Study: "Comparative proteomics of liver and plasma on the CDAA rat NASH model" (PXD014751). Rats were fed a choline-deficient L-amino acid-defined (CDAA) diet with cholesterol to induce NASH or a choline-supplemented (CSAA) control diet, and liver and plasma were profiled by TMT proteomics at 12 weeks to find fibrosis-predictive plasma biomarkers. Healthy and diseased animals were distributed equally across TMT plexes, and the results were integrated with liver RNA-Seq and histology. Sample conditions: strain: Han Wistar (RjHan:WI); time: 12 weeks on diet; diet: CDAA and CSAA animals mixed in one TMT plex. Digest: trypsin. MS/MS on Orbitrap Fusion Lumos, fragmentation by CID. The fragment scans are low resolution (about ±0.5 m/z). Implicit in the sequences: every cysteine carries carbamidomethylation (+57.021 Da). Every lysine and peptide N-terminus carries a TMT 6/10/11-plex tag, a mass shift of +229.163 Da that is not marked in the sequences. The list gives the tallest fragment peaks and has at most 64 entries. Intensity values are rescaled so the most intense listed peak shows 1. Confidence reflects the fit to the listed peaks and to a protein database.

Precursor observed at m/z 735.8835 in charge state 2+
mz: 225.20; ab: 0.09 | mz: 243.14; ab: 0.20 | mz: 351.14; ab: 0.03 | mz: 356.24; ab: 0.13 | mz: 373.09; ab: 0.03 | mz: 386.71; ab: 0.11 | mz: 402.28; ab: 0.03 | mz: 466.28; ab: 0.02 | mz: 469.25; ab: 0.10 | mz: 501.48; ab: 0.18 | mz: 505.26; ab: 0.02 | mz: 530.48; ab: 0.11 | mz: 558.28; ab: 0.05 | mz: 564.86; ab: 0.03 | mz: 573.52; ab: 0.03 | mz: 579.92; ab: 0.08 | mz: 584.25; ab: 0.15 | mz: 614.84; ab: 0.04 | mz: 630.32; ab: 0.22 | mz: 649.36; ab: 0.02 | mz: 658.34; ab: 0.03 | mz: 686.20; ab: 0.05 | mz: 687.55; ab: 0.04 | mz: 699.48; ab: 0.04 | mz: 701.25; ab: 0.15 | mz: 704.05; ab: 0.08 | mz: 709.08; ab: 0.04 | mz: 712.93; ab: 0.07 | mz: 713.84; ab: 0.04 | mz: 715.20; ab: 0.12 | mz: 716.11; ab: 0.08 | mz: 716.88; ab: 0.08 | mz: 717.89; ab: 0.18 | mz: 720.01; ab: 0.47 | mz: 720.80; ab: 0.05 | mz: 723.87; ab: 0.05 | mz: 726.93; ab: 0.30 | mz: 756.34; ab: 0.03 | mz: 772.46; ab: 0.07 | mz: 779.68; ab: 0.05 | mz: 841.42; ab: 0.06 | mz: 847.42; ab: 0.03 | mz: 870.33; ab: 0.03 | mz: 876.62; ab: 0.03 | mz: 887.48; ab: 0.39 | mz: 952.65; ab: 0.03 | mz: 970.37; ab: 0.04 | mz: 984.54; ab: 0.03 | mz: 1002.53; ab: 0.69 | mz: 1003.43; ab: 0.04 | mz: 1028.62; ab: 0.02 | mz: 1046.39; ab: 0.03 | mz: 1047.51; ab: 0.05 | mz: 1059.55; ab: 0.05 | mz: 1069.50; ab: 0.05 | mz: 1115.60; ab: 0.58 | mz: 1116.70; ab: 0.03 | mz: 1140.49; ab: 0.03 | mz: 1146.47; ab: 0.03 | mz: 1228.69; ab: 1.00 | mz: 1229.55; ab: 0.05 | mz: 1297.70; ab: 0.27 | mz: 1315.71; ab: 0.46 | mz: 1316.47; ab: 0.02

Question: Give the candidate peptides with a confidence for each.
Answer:
1) TAVEAADDIISH, 0.99

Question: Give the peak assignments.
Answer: 243.14 -> y2 | 356.24 -> y3 | 469.25 -> y4 | 584.25 -> y5 | 699.48 -> y6 | 841.42 -> y8 | 970.37 -> y9 | 1069.50 -> y10 | 1140.49 -> y11 | 402.28 -> b2 | 501.48 -> b3 | 630.32 -> b4 | 701.25 -> b5 | 772.46 -> b6 | 887.48 -> b7 | 1002.53 -> b8 | 1115.60 -> b9 | 1228.69 -> b10 | 1315.71 -> b11 | 225.20 -> y2-H2O | 984.54 -> b8-H2O | 1297.70 -> b11-H2O | 726.93 -> precursor-H2O^2+ | 1003.43 -> b8 isotope | 1116.70 -> b9 isotope | 1229.55 -> b10 isotope

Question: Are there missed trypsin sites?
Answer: Missed cleavages: none.

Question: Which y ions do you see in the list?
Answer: y2, y3, y4, y5, y6, y8, y9, y10 and y11.

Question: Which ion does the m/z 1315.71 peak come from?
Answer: The annotation at m/z 1315.71 is b11, which stands for the first 11 residues (TAVEAADDIIS), charge 1+.